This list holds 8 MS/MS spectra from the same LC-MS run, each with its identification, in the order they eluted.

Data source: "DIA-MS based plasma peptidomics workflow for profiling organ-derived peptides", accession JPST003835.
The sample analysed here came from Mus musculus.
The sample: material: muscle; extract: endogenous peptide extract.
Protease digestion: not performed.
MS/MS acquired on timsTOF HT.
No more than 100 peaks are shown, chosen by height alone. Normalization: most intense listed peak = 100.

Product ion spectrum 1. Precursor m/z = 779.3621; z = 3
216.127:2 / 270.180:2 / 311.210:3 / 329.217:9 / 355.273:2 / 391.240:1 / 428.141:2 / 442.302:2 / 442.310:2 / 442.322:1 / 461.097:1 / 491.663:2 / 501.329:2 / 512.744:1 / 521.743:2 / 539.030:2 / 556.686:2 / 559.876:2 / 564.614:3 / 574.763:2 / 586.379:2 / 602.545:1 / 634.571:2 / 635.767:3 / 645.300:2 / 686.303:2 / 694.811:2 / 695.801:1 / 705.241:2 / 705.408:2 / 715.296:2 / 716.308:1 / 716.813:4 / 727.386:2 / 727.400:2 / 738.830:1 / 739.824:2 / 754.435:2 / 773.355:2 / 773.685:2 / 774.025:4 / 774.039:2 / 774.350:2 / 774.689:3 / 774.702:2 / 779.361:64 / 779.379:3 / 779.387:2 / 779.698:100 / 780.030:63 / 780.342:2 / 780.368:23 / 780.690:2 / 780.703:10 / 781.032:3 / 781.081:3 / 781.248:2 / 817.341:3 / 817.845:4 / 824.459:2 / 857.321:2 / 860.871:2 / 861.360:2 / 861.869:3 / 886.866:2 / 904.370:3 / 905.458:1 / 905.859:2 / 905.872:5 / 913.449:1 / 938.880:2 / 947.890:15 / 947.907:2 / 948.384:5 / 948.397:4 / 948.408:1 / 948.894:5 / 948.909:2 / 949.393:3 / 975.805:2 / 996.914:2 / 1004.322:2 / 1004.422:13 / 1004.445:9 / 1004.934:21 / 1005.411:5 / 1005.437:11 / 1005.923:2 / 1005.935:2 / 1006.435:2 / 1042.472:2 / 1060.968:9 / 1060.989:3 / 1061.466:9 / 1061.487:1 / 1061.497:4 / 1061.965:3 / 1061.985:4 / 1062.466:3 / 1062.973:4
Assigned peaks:
y(6) 727.39
y(8) +GE 913.45
y(9) +E 1042.47
y(9)^2+ 521.74
y(13)^2+ 716.31
y(15)^2+ +SD 817.34
y(16)^2+ +S 860.87
y(17)^2+ +S 904.37
y(18)^2+ +S 947.89
y(19)^2+ +I 1004.42
y(20)^2+ +I 1060.97
b(3) +SKI 329.22
b(4) +I 442.30
b(9) 905.46
y(9)-18^2+ 512.74
y(11)-17^2+ 635.77
y(18)-18^2+ 938.88
b(3)-18 311.21
precursor-18^3+ 773.36
precursor^3+ 779.36
precursor-18^3+ isotope 773.69
precursor-18^3+ 2nd isotope 774.03
precursor^3+ isotope 779.70
precursor^3+ 2nd isotope 780.03
precursor^3+ 3rd isotope 780.37
y(15)^2+ isotope 817.85
y(18)^2+ isotope 948.38
y(18)^2+ isotope 948.40
y(18)^2+ 2nd isotope 948.89
y(18)^2+ 3rd isotope 949.39
y(20)^2+ isotope 1061.47
y(20)^2+ 2nd isotope 1061.97
y(20)^2+ 3rd isotope 1062.47
Top hit: SKIISSSSDGSNMEGESSYSKR - high

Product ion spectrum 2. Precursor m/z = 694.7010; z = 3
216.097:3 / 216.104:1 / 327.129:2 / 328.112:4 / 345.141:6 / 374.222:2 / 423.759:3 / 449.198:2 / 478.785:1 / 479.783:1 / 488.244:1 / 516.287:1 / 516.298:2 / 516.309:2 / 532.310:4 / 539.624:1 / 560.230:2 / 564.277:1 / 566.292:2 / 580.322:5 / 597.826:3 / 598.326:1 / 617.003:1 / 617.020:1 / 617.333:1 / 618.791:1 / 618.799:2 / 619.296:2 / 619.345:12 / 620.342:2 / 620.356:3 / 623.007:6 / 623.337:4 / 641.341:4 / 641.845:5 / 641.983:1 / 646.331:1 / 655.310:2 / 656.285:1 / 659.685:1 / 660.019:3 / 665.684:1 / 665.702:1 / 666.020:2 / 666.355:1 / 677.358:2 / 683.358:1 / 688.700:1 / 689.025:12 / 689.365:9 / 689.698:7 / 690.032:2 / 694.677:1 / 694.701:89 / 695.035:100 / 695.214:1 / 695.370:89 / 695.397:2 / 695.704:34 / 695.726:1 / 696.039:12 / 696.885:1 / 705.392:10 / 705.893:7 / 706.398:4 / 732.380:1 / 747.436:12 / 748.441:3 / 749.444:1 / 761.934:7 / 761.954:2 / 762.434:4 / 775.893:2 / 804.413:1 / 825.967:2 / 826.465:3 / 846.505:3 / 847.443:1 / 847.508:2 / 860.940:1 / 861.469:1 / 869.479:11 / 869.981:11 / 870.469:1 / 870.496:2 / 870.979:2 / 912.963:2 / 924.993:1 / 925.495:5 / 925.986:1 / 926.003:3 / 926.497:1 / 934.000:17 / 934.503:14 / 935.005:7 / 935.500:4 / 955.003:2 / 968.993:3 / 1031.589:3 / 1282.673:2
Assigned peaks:
y(5) 532.31
y(6) +S 619.35
y(7) +K 747.44
y(7)^2+ 374.22
y(8) +V 846.51
y(8)^2+ 423.76
y(10) +GQ 1031.59
y(10)^2+ 516.30
y(11)^2+ +Y 597.83
y(12)^2+ +S 641.34
y(13)^2+ +K 705.39
y(14)^2+ +I 761.93
y(15)^2+ +Q 825.97
y(16)^2+ +S 869.48
y(17)^2+ +E 934.00
y(17)^3+ 623.01
y(18)^3+ +Q 665.68
b(2) +SQ 216.10
b(3) +E 345.14
b(5) +SQ 560.23
b(11)^2+ 618.80
b(13)^2+ +VK 732.38
b(14)^2+ +S 775.89
y(9)-18^2+ 478.79
y(13)-17^2+ 696.89
y(17)-18^2+ 924.99
y(17)-17^2+ 925.50
b(3)-18 327.13
b(3)-17 328.11
b(6)-18 655.31
b(6)-17 656.29
precursor-18^3+ 688.70
precursor-17^3+ 689.03
precursor^3+ 694.70
y(11)^2+ isotope 598.33
b(11)^2+ isotope 619.30
y(17)^3+ isotope 623.34
y(12)^2+ isotope 641.85
y(18)^3+ isotope 666.02
y(18)^3+ 2nd isotope 666.36
precursor-17^3+ isotope 689.37
precursor-17^3+ 2nd isotope 689.70
precursor-17^3+ 3rd isotope 690.03
precursor^3+ isotope 695.04
precursor^3+ 2nd isotope 695.37
precursor^3+ 3rd isotope 695.70
y(13)^2+ isotope 705.89
y(13)^2+ 2nd isotope 706.40
y(7) isotope 748.44
y(7) 2nd isotope 749.44
y(14)^2+ isotope 762.43
y(15)^2+ isotope 826.47
y(8) isotope 847.51
y(16)^2+ isotope 869.98
y(17)-17^2+ isotope 926.00
y(17)-17^2+ 2nd isotope 926.50
y(17)^2+ isotope 934.50
y(17)^2+ 2nd isotope 935.01
y(17)^2+ 3rd isotope 935.50
Top hit: SQESQIKSYGQVKSSGQLK - very high

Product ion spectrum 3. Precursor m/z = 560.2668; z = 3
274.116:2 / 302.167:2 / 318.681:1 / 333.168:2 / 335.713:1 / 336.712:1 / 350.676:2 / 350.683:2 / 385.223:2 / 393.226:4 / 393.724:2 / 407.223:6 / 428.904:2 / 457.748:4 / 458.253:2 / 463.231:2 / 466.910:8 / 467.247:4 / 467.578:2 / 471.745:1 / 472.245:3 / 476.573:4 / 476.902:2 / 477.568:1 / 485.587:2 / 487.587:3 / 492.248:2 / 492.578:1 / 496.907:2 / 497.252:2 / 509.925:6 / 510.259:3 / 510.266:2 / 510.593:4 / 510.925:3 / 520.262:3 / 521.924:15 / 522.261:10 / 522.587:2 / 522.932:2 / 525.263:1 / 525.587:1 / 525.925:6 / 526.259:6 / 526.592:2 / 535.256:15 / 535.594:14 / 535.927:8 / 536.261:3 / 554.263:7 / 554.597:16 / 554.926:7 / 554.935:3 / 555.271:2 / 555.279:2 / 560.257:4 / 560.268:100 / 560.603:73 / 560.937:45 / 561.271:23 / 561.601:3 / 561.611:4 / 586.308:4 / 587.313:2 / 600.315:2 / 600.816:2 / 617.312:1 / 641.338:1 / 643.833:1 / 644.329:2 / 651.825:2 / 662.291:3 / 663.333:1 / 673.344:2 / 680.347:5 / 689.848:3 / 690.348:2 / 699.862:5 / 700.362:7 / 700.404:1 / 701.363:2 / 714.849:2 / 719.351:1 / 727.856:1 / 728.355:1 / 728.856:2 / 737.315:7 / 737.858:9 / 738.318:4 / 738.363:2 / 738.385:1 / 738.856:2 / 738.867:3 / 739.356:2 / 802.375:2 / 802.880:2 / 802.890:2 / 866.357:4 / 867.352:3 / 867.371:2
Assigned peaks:
y(7) 737.32
y(8) +E 866.36
y(13)^3+ 521.92
b(4) 586.31
b(5) +N 700.36
b(5)^2+ 350.68
b(6)^2+ +I 407.22
b(7)^2+ +E 471.75
b(9)^2+ +EK 600.32
b(10)^2+ +S 643.83
b(12)^2+ +GM 737.86
b(13)^2+ +E 802.38
y(12)-18^2+ 680.35
b(7)-17^2+ 463.23
b(11)-18^2+ 663.33
b(12)-18^2+ 728.86
a(2) 274.12
precursor-18^3+ 554.26
precursor-17^3+ 554.60
precursor^3+ 560.27
y(13)^3+ isotope 522.26
precursor-17^3+ isotope 554.94
precursor-17^3+ 2nd isotope 555.27
precursor^3+ isotope 560.60
precursor^3+ 2nd isotope 560.94
precursor^3+ 3rd isotope 561.27
b(4) isotope 587.31
b(9)^2+ isotope 600.82
b(10)^2+ isotope 644.33
b(5) isotope 701.36
y(7) isotope 738.32
b(12)^2+ isotope 738.36
b(12)^2+ 2nd isotope 738.87
b(13)^2+ isotope 802.88
Top hit: DWRKNIEEKSGMEG - very high

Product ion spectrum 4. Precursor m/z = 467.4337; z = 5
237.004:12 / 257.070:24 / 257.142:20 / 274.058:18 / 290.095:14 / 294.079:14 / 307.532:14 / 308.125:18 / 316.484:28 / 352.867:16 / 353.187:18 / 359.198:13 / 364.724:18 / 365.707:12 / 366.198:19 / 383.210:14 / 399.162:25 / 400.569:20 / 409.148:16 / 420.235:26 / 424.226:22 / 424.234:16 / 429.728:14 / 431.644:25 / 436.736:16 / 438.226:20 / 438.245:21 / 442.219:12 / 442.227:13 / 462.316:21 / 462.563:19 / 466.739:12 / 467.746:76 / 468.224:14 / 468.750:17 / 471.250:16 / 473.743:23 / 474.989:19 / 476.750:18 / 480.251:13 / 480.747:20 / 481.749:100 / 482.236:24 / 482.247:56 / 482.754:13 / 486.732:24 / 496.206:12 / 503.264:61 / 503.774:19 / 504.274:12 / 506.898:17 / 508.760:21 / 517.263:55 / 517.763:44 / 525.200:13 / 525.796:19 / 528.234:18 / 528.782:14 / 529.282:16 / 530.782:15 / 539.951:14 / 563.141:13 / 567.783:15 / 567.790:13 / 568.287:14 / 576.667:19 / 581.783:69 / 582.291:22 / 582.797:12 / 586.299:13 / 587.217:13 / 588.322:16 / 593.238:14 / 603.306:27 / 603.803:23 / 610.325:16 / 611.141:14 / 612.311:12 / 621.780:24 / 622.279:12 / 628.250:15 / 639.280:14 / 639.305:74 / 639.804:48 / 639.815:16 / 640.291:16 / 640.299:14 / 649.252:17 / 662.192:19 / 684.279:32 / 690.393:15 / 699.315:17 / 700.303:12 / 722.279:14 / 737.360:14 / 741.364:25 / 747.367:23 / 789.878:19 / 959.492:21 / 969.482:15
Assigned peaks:
y(8)^2+ 436.74
y(9) +S 959.49
y(9)^2+ 480.25
y(10)^2+ +P 528.78
y(11)^2+ +D 586.30
b(7)^2+ 438.23
b(8)^2+ +S 481.75
b(9)^2+ +A 517.26
b(10)^2+ +E 581.78
b(11)^2+ +D 639.31
y(9)-18^2+ 471.25
internal-SSSH 399.16
b(8)^2+ isotope 482.25
b(8)^2+ 2nd isotope 482.75
b(9)^2+ isotope 517.76
y(10)^2+ isotope 529.28
b(11)^2+ isotope 639.80
Top hit: ARERFSQSAEDPSSSHMGIKI - high

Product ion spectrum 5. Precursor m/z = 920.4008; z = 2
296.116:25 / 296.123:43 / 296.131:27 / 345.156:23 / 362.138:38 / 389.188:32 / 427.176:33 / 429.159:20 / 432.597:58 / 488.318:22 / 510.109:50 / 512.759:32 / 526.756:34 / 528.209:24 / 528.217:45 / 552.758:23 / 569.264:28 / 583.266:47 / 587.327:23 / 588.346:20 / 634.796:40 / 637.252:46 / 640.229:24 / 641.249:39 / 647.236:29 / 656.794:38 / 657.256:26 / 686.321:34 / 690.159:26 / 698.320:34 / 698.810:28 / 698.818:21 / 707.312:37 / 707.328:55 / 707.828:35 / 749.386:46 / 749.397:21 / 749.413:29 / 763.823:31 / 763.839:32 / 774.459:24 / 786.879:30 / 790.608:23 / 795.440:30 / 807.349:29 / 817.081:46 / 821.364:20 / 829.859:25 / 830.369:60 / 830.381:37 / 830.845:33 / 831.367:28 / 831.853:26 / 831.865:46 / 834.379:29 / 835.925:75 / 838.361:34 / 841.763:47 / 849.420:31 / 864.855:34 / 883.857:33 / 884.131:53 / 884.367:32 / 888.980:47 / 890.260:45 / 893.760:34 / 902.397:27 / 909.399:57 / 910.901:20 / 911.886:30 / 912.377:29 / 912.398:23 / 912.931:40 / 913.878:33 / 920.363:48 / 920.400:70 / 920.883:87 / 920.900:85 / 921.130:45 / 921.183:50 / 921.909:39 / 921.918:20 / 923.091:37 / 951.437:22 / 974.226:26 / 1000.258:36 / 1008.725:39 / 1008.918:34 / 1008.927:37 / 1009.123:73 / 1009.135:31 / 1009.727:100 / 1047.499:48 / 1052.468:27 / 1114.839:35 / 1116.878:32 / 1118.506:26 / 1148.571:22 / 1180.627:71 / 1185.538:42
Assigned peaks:
y(2) +NY 296.12
y(4) +TM 528.21
y(5) +E 657.26
b(7) 749.40
b(9) +DS 951.44
b(10)^2+ +T 526.76
b(12)^2+ +ME 656.79
b(13)^2+ +T 707.31
b(15)^2+ +MN 829.86
y(5)-17 640.23
b(11)-18^2+ 583.27
b(13)-18^2+ 698.32
b(13)-17^2+ 698.81
b(14)-18^2+ 763.84
precursor-17^2+ 911.89
precursor^2+ 920.40
b(13)-18^2+ isotope 698.82
precursor^2+ isotope 920.90
Top hit: ASLRSAYDSTMETMNY - high

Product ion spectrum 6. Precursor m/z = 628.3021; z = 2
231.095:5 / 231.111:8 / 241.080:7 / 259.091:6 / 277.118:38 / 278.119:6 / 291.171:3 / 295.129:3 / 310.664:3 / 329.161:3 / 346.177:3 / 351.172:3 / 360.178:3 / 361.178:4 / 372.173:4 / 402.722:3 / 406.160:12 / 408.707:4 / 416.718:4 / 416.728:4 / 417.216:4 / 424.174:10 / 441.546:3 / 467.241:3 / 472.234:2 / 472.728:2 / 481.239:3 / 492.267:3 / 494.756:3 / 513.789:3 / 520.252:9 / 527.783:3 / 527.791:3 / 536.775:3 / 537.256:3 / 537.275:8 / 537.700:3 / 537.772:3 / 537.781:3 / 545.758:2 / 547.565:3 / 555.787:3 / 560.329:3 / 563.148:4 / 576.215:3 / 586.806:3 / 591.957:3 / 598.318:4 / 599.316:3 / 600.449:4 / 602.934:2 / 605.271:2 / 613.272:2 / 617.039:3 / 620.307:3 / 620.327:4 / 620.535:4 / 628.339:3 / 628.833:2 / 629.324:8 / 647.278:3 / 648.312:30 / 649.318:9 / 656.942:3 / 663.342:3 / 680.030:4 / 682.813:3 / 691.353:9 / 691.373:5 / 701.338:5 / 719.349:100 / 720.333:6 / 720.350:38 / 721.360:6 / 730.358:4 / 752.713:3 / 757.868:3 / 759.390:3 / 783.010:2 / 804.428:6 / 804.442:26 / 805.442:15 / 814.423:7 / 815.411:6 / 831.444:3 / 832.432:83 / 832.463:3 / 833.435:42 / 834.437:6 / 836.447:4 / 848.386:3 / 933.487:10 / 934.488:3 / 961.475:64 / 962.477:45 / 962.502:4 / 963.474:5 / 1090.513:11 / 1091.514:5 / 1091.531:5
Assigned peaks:
y(2) +EF 295.13
y(3) +E 424.17
y(4) +I 537.26
b(4) 520.25
b(5) +Q 648.31
b(6) +A 719.35
b(6)^2+ 360.18
b(7) +I 832.43
b(7)^2+ 416.72
b(8) +E 961.48
b(8)^2+ 481.24
b(9) +E 1090.51
b(9)^2+ 545.76
y(2)-18 277.12
y(3)-18 406.16
b(6)-18 701.34
b(6)-18^2+ 351.17
b(7)-18 814.42
b(7)-17 815.41
b(8)-18^2+ 472.23
b(8)-17^2+ 472.73
a(6) 691.35
a(7) 804.44
a(8) 933.49
internal-EE-18 241.08
internal-EE 259.09
y(2)-18 isotope 278.12
b(7)^2+ isotope 417.22
b(5) isotope 649.32
b(6) isotope 720.35
b(6) 2nd isotope 721.36
a(7) isotope 805.44
b(7) isotope 833.44
b(7) 2nd isotope 834.44
a(8) isotope 934.49
b(8) isotope 962.48
b(8) 2nd isotope 963.47
b(9) isotope 1091.51
Top hit: ERFSQAIEEF - very high

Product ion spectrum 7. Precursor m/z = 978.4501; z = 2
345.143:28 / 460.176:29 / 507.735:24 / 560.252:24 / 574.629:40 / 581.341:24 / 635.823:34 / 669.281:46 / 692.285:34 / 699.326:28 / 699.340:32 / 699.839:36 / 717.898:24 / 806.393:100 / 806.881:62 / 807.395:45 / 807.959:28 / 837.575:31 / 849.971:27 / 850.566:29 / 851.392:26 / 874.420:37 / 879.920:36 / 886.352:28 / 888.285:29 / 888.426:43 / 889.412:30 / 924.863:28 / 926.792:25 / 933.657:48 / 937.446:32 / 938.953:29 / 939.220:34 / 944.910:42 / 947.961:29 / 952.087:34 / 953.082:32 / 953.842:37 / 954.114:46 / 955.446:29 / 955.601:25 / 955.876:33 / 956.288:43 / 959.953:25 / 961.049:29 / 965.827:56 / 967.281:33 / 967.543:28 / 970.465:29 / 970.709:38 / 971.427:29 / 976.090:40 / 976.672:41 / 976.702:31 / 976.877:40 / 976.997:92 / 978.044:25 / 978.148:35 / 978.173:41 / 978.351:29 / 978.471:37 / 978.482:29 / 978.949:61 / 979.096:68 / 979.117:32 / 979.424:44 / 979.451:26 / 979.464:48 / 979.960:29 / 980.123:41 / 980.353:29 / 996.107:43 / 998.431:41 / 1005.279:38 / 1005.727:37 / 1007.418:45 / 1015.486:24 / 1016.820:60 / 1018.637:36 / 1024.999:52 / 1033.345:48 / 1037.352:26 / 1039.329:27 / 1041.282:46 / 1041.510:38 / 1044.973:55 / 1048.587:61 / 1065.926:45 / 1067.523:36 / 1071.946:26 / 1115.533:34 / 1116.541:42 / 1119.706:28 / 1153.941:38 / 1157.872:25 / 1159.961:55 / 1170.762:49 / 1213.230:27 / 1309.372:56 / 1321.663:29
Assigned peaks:
y(2) +YY 345.14
y(3) +D 460.18
b(13)^2+ 699.34
b(15)^2+ +VD 806.39
y(5)-18 669.28
b(13)^2+ isotope 699.84
Top hit: SALNSKATFYGEQVDYY - high

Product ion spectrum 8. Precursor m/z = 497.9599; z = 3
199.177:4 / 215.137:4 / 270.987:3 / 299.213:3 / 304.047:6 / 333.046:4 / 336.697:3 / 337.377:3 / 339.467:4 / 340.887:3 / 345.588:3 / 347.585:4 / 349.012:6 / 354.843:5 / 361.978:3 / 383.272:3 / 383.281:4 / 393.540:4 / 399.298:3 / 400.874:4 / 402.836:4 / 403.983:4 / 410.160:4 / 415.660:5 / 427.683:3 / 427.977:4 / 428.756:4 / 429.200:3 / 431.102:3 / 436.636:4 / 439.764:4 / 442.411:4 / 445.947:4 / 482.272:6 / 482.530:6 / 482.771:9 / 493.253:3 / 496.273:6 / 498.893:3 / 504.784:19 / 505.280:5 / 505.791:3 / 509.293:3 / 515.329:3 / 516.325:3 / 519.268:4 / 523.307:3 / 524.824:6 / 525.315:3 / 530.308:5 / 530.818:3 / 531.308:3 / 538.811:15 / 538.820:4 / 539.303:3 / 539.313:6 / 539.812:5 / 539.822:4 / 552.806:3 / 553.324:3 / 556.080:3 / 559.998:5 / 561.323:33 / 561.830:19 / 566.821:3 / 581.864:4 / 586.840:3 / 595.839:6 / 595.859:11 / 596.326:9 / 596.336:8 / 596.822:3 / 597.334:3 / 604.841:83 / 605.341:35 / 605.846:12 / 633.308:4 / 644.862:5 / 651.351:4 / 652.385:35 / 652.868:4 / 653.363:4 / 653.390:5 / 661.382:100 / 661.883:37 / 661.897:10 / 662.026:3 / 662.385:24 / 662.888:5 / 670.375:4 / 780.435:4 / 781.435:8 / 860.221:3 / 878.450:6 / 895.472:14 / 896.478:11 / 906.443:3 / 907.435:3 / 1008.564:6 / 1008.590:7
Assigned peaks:
y(4) 515.33
y(5) +H 652.39
y(6) +E 781.44
y(7) +N 895.47
y(8) +I 1008.56
y(8)^2+ 504.78
y(9)^2+ +L 561.32
y(10)^2+ +S 604.84
y(11)^2+ +L 661.38
y(7)-17 878.45
y(8)-17^2+ 496.27
y(9)-17^2+ 552.81
y(10)-18^2+ 595.84
y(10)-17^2+ 596.33
y(11)-17^2+ 652.87
y(9)^2+ isotope 561.83
y(10)-18^2+ isotope 596.34
y(10)-17^2+ isotope 596.82
y(10)^2+ isotope 605.34
y(10)^2+ 2nd isotope 605.85
y(5) isotope 653.39
y(11)^2+ isotope 661.88
y(11)^2+ 2nd isotope 662.39
y(11)^2+ 3rd isotope 662.89
y(7) isotope 896.48
Top hit: GILSLINEHRILN - very high